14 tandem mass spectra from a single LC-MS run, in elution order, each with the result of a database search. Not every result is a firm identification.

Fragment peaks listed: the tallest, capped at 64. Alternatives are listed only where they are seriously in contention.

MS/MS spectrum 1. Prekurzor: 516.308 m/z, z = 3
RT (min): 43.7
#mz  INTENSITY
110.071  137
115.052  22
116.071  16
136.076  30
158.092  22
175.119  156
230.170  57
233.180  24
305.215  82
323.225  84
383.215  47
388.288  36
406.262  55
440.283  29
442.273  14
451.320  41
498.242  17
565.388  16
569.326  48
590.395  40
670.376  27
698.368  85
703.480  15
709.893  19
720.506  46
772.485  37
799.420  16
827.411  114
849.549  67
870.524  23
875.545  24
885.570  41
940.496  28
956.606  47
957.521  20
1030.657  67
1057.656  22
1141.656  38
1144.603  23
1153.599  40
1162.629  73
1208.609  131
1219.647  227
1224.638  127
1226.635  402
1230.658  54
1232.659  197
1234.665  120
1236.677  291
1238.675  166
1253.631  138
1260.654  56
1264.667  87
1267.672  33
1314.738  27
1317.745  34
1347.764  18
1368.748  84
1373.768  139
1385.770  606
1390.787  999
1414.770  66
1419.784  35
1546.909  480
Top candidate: [+304.2071]-TYEELK[+304.2071]R (90%)
PTMs: a TMTpro tag on the N-terminus and a TMTpro tag on K6
Fragment ions: 136.076 = immonium Y | 158.092 = y1-NH3 | 175.119 = y1 | 305.215 = tag ion | 406.262 = b1 | 569.326 = b2 | 590.395 = y2-NH3 | 670.376 = a3 | 698.368 = b3 | 703.480 = y3-NH3 | 720.506 = y3 | 799.420 = a4 | 827.411 = b4 | 849.549 = y4 | 940.496 = b5 | 1141.656 = y6 | 1546.909 = precursor

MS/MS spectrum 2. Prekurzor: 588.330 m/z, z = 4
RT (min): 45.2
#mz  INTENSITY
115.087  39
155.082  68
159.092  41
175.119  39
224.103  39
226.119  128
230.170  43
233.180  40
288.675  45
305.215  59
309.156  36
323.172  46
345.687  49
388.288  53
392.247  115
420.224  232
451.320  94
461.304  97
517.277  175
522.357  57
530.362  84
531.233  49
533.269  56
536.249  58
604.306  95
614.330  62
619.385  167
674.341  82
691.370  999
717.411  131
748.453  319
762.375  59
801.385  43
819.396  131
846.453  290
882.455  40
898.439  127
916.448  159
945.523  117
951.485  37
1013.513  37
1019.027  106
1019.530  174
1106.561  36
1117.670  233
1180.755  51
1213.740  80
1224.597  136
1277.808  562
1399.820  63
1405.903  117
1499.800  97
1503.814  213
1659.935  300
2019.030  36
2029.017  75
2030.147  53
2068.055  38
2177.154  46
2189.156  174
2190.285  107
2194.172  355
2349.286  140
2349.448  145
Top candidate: [+304.2071]-RDDPYWSENK[+304.2071]K[+304.2071] (99%)
PTMs: a TMTpro tag on the N-terminus, a TMTpro tag on K10 and a TMTpro tag on K11
Fragment ions: 159.092 = immonium W | 288.675 = b2++ | 305.215 = tag ion | 451.320 = y1 | 674.341 = b3-NH3 | 691.370 = b3 | 951.485 = b5 | 1213.740 = y5 | 1224.597 = b7 | 1399.820 = y6 | 1659.935 = y8

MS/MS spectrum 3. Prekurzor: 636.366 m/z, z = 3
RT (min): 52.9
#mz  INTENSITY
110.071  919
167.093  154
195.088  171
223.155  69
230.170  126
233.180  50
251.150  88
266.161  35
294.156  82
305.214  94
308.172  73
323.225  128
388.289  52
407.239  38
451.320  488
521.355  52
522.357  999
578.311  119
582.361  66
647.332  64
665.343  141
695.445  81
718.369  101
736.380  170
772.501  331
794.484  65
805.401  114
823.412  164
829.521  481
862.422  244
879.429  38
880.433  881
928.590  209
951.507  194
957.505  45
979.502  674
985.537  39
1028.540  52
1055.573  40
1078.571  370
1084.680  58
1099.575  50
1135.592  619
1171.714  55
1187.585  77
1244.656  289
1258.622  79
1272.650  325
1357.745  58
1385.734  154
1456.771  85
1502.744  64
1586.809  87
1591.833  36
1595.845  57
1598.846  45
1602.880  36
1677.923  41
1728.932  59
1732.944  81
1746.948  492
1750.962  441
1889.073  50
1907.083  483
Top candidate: [+304.2071]-GSESASGVVGHLAK[+304.2071] (99%)
PTMs: a TMTpro tag on the N-terminus and a TMTpro tag on K14
Source protein: Receptor-type tyrosine-protein phosphatase-like N (Ptprn, Q63259)
Fragment ions: 110.071 = immonium H | 167.093 = internal-GH-CO | 195.088 = internal-GH | 223.155 = internal-HL-CO | 251.150 = internal-HL | 294.156 = internal-VGH | 305.214 = tag ion | 308.172 = internal-GHL | 407.239 = internal-VGHL | 451.320 = y1 | 522.357 = y2 | 578.311 = b3 | 647.332 = b4-H2O | 665.343 = b4 | 718.369 = b5-H2O | 736.380 = b5 | 772.501 = y4 | 805.401 = b6-H2O | 823.412 = b6 | 829.521 = y5 | 862.422 = b7-H2O | 880.433 = b7 | 928.590 = y6 | 951.507 = a8 | 979.502 = b8 | 1078.571 = b9 | 1084.680 = y8 | 1135.592 = b10 | 1171.714 = y9 | 1244.656 = a11 | 1272.650 = b11 | 1357.745 = a12 | 1385.734 = b12 | 1456.771 = b13 | 1907.083 = precursor

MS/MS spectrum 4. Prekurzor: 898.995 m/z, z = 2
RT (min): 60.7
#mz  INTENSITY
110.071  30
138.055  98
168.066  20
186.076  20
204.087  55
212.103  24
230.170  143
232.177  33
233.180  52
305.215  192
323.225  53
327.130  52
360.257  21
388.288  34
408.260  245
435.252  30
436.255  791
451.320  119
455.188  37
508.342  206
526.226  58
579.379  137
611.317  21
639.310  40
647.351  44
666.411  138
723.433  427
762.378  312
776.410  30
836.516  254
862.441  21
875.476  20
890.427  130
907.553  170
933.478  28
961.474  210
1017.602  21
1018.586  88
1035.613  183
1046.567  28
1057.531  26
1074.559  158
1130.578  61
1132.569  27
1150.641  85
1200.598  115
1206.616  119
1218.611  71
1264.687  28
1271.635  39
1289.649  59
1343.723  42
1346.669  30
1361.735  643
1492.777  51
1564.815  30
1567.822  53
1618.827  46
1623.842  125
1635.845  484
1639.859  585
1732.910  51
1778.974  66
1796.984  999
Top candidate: [+304.2071]-MPNDQALGSAGK[+304.2071] (99%)
PTMs: a TMTpro tag on the N-terminus and a TMTpro tag on K12
Source protein: Neogenin (Neo1, P97603)
Fragment ions: 212.103 = internal-PN | 305.215 = tag ion | 327.130 = internal-PND | 408.260 = a1 | 436.255 = b1 | 451.320 = y1 | 455.188 = internal-PNDQ | 508.342 = y2 | 526.226 = internal-PNDQA | 579.379 = y3 | 639.310 = internal-PNDQAL | 647.351 = b3 | 666.411 = y4 | 723.433 = y5 | 762.378 = b4 | 836.516 = y6 | 907.553 = y7 | 933.478 = a6 | 961.474 = b6 | 1017.602 = y8-H2O | 1018.586 = y8-NH3 | 1035.613 = y8 | 1046.567 = a7 | 1057.531 = b7-NH3 | 1074.559 = b7 | 1150.641 = y9 | 1200.598 = b9-H2O | 1218.611 = b9 | 1264.687 = y10 | 1271.635 = b10-H2O | 1289.649 = b10 | 1343.723 = y11-H2O | 1346.669 = b11 | 1361.735 = y11 | 1796.984 = precursor

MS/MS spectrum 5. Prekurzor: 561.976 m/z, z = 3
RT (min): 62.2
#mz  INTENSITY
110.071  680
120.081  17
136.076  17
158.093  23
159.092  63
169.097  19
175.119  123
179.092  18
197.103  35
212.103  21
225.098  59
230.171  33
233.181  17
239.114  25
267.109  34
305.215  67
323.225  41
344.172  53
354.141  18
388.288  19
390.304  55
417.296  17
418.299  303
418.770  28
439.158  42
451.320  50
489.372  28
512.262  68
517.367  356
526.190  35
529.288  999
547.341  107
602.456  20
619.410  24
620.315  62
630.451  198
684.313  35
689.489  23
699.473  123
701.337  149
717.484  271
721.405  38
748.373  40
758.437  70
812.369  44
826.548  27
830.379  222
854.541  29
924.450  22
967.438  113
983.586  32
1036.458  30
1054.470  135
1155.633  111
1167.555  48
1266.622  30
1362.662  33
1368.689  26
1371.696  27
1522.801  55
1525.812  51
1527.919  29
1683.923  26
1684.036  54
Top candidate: [+304.2071]-LVISHEGDPAWR (99%)
PTMs: a TMTpro tag on the N-terminus
Fragment ions: 110.071 = immonium H | 158.093 = y1-NH3 | 159.092 = immonium W | 169.097 = internal-PA | 175.119 = y1 | 197.103 = internal-SH-CO | 225.098 = internal-SH | 239.114 = internal-HE-CO | 267.109 = internal-HE | 305.215 = tag ion | 344.172 = y2-NH3 | 354.141 = internal-SHE | 390.304 = a1 | 418.299 = b1 | 418.770 = b5-H2O++ | 439.158 = internal-HEGD | 489.372 = a2 | 512.262 = y4-NH3 | 517.367 = b2 | 529.288 = y4 | 602.456 = a3 | 630.451 = b3 | 684.313 = y6-NH3 | 689.489 = a4 | 699.473 = b4-H2O | 701.337 = y6 | 717.484 = b4 | 812.369 = y7-H2O | 826.548 = a5 | 830.379 = y7 | 854.541 = b5 | 967.438 = y8 | 983.586 = b6 | 1036.458 = y9-H2O | 1054.470 = y9 | 1155.633 = b8 | 1167.555 = y10 | 1266.622 = y11 | 1683.923 = precursor

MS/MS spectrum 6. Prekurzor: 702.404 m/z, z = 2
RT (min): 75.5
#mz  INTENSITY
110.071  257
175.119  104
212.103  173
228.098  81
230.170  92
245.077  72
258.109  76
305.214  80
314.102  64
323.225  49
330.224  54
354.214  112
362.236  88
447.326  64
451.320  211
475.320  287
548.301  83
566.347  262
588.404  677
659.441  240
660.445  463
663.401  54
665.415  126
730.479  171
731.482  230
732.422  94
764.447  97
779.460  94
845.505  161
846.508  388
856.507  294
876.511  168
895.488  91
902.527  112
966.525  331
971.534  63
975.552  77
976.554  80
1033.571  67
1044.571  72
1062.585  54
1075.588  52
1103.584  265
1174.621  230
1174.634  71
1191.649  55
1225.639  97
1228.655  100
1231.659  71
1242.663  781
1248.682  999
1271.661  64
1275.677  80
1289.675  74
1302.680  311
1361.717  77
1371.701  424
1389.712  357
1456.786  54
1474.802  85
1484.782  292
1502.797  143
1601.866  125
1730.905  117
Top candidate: [+304.2071]-QDLALGMPVR (90%)
PTMs: a TMTpro tag on the N-terminus
Fragment ions: 175.119 = y1 | 305.214 = tag ion | 354.214 = y3-NH3 | 548.301 = b2 | 732.422 = b4 | 845.505 = b5 | 856.507 = y8 | 902.527 = b6 | 971.534 = y9 | 1033.571 = b7

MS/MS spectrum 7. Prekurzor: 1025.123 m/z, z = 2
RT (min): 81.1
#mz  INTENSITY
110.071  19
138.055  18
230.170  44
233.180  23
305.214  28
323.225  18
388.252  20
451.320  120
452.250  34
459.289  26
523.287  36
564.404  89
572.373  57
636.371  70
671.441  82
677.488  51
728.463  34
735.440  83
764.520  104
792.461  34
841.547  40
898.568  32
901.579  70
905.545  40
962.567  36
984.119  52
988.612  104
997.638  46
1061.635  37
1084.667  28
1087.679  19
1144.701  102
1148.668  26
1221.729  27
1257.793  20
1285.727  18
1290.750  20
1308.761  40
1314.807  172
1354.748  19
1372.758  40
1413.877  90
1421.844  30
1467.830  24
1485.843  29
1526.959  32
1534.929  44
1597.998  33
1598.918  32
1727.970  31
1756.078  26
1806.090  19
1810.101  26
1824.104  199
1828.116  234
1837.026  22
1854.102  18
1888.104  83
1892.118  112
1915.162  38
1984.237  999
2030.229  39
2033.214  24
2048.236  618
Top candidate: [+304.2071]-M[+15.9949]ALVGLGVSHSILK[+304.2071] (99%)
PTMs: a TMTpro tag on the N-terminus, oxidation on M1 and a TMTpro tag on K14
Source protein: Cytochrome b-c1 complex subunit 2, mitochondrial (Uqcrc2, P32551)
Fragment ions: 110.071 = immonium H | 305.214 = tag ion | 451.320 = y1 | 452.250 = b1 | 459.289 = b2-CH4SO | 523.287 = b2 | 564.404 = y2 | 572.373 = b3-CH4SO | 636.371 = b3 | 671.441 = b4-CH4SO | 677.488 = y3 | 728.463 = b5-CH4SO | 735.440 = b4 | 764.520 = y4 | 792.461 = b5 | 841.547 = b6-CH4SO | 898.568 = b7-CH4SO | 901.579 = y5 | 905.545 = b6 | 962.567 = b7 | 988.612 = y6 | 997.638 = b8-CH4SO | 1061.635 = b8 | 1084.667 = b9-CH4SO | 1087.679 = y7 | 1144.701 = y8 | 1148.668 = b9 | 1221.729 = b10-CH4SO | 1257.793 = y9 | 1285.727 = b10 | 1308.761 = b11-CH4SO | 1314.807 = y10 | 1354.748 = b11-H2O | 1372.758 = b11 | 1413.877 = y11 | 1421.844 = b12-CH4SO | 1467.830 = b12-H2O | 1485.843 = b12 | 1526.959 = y12 | 1534.929 = b13-CH4SO | 1597.998 = y13 | 1598.918 = b13

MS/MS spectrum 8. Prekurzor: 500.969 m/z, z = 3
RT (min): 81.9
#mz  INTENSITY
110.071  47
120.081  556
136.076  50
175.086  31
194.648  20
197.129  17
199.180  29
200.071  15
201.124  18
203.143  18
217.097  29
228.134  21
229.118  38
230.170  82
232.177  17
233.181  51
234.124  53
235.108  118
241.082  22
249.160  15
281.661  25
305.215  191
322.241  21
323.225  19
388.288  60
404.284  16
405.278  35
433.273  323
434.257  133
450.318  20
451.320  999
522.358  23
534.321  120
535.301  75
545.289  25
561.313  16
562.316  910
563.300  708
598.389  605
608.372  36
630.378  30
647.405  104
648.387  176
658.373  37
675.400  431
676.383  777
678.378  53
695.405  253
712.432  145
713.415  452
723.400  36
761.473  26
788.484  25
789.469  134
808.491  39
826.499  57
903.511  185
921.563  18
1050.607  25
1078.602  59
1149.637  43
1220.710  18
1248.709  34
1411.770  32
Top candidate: [+304.2071]-QELIDFK[+304.2071] (65%); alternatively [+304.2071]-QELLDFK[+304.2071] (35%)
Fragment ions (first sequence): 120.081 = immonium F | 201.124 = internal-ID-CO | 229.118 = internal-ID | 305.215 = tag ion | 405.278 = a1 | 433.273 = b1 | 451.320 = y1 | 534.321 = a2 | 545.289 = b2-NH3 | 562.316 = b2 | 598.389 = y2 | 647.405 = a3 | 658.373 = b3-NH3 | 675.400 = b3 | 695.405 = y3-H2O | 713.415 = y3 | 788.484 = b4 | 808.491 = y4-H2O | 826.499 = y4 | 903.511 = b5 | 1050.607 = y6-H2O

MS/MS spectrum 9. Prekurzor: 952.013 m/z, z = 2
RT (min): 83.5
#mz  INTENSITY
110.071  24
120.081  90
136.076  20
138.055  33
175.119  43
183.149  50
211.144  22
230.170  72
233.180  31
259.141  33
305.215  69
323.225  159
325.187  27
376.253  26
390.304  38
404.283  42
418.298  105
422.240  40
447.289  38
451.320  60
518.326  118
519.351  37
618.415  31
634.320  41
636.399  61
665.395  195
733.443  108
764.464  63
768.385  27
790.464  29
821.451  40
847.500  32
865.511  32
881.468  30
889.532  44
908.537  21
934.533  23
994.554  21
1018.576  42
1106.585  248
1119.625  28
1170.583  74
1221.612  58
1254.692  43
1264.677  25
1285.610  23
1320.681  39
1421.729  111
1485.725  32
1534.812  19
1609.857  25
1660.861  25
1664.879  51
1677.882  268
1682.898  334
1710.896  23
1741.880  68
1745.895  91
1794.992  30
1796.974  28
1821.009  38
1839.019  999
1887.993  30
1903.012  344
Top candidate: [+304.2071]-LTVDGVETYM[+15.9949]VVTR (90%)
PTMs: a TMTpro tag on the N-terminus and oxidation on M10
Source protein: Phosphatidylinositol 5-phosphate 4-kinase type-2 beta (Pip4k2b, O88377)
Fragment ions: 136.076 = immonium Y | 175.119 = y1 | 259.141 = y2-NH3 | 305.215 = tag ion | 390.304 = a1 | 418.298 = b1 | 519.351 = b2 | 618.415 = b3 | 733.443 = b4 | 790.464 = b5 | 821.451 = y7-CH4SO | 889.532 = b6 | 1018.576 = b7 | 1106.585 = y10-CH4SO | 1119.625 = b8 | 1170.583 = y10 | 1221.612 = y11-CH4SO | 1264.677 = b9-H2O | 1285.610 = y11 | 1320.681 = y12-CH4SO | 1421.729 = y13-CH4SO | 1485.725 = y13 | 1609.857 = b12-H2O | 1710.896 = b13-H2O | 1903.012 = precursor

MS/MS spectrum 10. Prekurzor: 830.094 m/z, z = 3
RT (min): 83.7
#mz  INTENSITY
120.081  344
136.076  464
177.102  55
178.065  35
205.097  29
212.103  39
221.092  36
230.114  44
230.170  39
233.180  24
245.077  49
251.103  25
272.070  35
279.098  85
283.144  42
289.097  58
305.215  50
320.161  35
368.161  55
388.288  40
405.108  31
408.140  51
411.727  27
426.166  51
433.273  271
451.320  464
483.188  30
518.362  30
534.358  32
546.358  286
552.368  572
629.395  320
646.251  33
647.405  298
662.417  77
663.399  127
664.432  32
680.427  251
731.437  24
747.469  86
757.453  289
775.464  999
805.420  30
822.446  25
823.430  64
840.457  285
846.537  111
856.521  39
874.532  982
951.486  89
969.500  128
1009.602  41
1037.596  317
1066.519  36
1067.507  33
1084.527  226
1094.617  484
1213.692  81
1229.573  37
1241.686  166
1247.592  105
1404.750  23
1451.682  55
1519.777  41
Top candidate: [+304.2071]-QITQVYGFYDEC[+57.0215]QTK[+304.2071] (99%)
PTMs: a TMTpro tag on the N-terminus, carbamidomethylation on C12 and a TMTpro tag on K15
Source protein: Serine/threonine-protein phosphatase 6 catalytic subunit (Ppp6c, Q64620)
Fragment ions: 120.081 = immonium F | 136.076 = immonium Y | 177.102 = internal-GF-CO | 205.097 = internal-GF | 212.103 = internal-TQ-H2O | 221.092 = internal-YG | 230.114 = internal-TQ | 245.077 = internal-DE | 251.103 = internal-YD-CO | 279.098 = internal-YD | 289.097 = internal-C[+57.0215]Q | 305.215 = tag ion | 320.161 = internal-VYG | 368.161 = internal-YGF | 405.108 = internal-DEC[+57.0215] | 408.140 = internal-YDE | 411.727 = y4-H2O++ | 426.166 = internal-FYD | 433.273 = b1 | 451.320 = y1 | 483.188 = internal-GFYD | 518.362 = a2 | 534.358 = y2-H2O | 546.358 = b2 | 552.368 = y2 | 629.395 = b3-H2O | 647.405 = b3 | 662.417 = y3-H2O | 663.399 = y3-NH3 | 680.427 = y3 | 747.469 = a4 | 757.453 = b4-H2O | 775.464 = b4 | 822.446 = y4-H2O | 823.430 = y4-NH3 | 840.457 = y4 | 846.537 = a5 | 856.521 = b5-H2O | 874.532 = b5 | 951.486 = y5-H2O | 969.500 = y5 | 1009.602 = a6 | 1037.596 = b6 | 1066.519 = y6-H2O | 1067.507 = y6-NH3 | 1084.527 = y6 | 1094.617 = b7 | 1213.692 = a8 | 1229.573 = y7-H2O | 1241.686 = b8 | 1247.592 = y7 | 1404.750 = b9 | 1451.682 = y9 | 1519.777 = b10

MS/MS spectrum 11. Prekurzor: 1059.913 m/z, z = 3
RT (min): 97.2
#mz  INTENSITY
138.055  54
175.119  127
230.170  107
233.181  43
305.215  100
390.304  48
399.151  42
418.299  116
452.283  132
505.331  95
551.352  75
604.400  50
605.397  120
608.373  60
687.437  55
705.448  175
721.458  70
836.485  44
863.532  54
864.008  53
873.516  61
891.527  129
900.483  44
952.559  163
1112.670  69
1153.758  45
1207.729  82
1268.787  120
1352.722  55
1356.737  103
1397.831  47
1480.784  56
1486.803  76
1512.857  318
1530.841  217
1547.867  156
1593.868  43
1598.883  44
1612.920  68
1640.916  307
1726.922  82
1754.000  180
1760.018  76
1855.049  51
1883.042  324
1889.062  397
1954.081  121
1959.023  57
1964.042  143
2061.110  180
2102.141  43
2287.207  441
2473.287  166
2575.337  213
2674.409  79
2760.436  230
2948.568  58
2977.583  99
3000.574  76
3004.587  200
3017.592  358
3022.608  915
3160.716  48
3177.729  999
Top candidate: [+304.2071]-LSVTWPEGDELVPNEVRPAGTPIGALR (90%)
PTMs: a TMTpro tag on the N-terminus
Fragment ions: 175.119 = y1 | 305.215 = tag ion | 390.304 = a1 | 399.151 = internal-PEGD | 418.299 = b1 | 505.331 = b2 | 604.400 = b3 | 687.437 = b4-H2O | 705.448 = b4 | 863.532 = a5 | 873.516 = b5-H2O | 891.527 = b5 | 952.559 = y10 | 1207.729 = y12 | 1530.841 = y15-NH3 | 1547.867 = y15 | 1760.018 = y17 | 1889.062 = y18 | 2061.110 = y20 | 2287.207 = y22 | 2473.287 = y23 | 2760.436 = y26 | 3177.729 = precursor

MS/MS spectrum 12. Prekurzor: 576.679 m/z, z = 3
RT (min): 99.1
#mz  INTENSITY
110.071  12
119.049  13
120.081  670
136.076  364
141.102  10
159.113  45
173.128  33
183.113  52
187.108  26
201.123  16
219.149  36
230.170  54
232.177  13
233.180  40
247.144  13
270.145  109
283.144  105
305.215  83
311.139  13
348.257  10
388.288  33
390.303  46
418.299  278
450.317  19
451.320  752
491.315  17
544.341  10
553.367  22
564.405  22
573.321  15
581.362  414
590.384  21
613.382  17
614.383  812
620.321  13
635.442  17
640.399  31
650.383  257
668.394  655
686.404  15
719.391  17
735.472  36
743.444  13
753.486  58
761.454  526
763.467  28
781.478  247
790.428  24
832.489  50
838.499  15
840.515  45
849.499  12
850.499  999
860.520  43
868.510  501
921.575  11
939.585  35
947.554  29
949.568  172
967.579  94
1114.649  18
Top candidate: [+304.2071]-LYSLSVFYK[+304.2071] (99%)
PTMs: a TMTpro tag on the N-terminus and a TMTpro tag on K9
Source protein: Synaptobrevin homolog YKT6 (Ykt6, Q5EGY4)
Fragment ions: 120.081 = immonium F | 136.076 = immonium Y | 159.113 = internal-SV-CO | 173.128 = internal-SL-CO | 183.113 = internal-SL-H2O | 187.108 = internal-SV | 201.123 = internal-SL | 219.149 = internal-VF-CO | 247.144 = internal-VF | 283.144 = internal-FY-CO | 305.215 = tag ion | 311.139 = internal-FY | 390.303 = a1 | 418.299 = b1 | 451.320 = y1 | 553.367 = a2 | 581.362 = b2 | 614.383 = y2 | 640.399 = a3 | 650.383 = b3-H2O | 668.394 = b3 | 743.444 = y3-H2O | 753.486 = a4 | 761.454 = y3 | 763.467 = b4-H2O | 781.478 = b4 | 840.515 = a5 | 850.499 = b5-H2O | 860.520 = y4 | 868.510 = b5 | 939.585 = a6 | 947.554 = y5 | 949.568 = b6-H2O | 967.579 = b6 | 1114.649 = b7

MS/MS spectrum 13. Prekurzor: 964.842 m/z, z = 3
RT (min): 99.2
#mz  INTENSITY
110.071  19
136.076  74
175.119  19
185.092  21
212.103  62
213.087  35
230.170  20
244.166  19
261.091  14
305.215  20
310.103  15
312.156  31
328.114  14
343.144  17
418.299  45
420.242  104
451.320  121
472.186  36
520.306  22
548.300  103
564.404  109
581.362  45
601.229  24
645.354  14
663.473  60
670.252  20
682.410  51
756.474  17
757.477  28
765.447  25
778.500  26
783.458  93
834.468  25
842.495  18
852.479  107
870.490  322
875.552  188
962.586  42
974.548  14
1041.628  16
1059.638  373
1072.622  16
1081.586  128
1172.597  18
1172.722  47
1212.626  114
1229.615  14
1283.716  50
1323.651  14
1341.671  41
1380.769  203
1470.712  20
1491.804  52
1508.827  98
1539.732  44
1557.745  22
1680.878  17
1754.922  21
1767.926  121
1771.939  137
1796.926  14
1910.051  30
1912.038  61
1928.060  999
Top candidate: [+304.2071]-LYTTSPNMEESYLPSPDVLK[+304.2071] (99%)
PTMs: a TMTpro tag on the N-terminus and a TMTpro tag on K20
Source protein: Phosphoinositide phospholipase C (Plcl2, F1M324)
Fragment ions: 136.076 = immonium Y | 185.092 = internal-SP | 212.103 = internal-PN | 213.087 = internal-PD | 261.091 = internal-ME | 305.215 = tag ion | 312.156 = internal-PDV | 343.144 = internal-PNM | 418.299 = b1 | 451.320 = y1 | 472.186 = internal-PNME | 564.404 = y2 | 581.362 = b2 | 601.229 = internal-PNMEE | 663.473 = y3 | 682.410 = b3 | 765.447 = b4-H2O | 778.500 = y4 | 783.458 = b4 | 842.495 = a5 | 852.479 = b5-H2O | 870.490 = b5 | 875.552 = y5 | 962.586 = y6 | 1041.628 = y7-H2O | 1059.638 = y7 | 1081.586 = b7 | 1172.722 = y8 | 1212.626 = b8 | 1229.615 = y19-NH3++ | 1323.651 = b9-H2O | 1341.671 = b9 | 1470.712 = b10 | 1539.732 = b11-H2O | 1557.745 = b11

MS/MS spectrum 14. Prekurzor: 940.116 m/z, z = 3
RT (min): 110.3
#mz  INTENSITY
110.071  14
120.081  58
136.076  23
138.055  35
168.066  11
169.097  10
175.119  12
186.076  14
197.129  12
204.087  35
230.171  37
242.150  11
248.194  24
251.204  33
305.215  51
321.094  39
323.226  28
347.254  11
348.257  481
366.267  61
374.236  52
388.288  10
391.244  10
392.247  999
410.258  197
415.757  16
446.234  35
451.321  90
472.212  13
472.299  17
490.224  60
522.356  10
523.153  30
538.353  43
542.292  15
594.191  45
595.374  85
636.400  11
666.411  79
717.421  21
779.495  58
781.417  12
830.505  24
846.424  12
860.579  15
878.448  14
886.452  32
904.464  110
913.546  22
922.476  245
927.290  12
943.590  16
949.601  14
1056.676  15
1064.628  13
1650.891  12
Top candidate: [+42.0106]-M[+15.9949]MSDASDMLAAALEQMDGIIAGSK[+304.2071] (55%); alternatively [+42.0106]-MM[+15.9949]SDASDMLAAALEQMDGIIAGSK[+304.2071] (35%)
Source protein: PPFIA binding protein 1 (Ppfibp1, A0A8I6ATF2)
Fragment ions (first sequence): 305.215 = tag ion | 321.094 = b2 | 451.321 = y1 | 523.153 = b4 | 538.353 = y2 | 594.191 = b5 | 595.374 = y3 | 666.411 = y4 | 779.495 = y5 | 927.290 = b8 | 949.601 = y7 | 1064.628 = y8

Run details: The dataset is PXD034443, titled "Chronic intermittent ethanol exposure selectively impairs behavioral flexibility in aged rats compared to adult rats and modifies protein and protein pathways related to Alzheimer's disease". The analysed material came from Rattus norvegicus. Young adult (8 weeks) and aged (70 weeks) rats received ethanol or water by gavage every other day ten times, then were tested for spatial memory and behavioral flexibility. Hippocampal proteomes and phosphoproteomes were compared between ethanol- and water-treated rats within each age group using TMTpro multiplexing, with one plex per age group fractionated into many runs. Proteins were subjected to digestion with trypsin. Recorded on Q Exactive HF.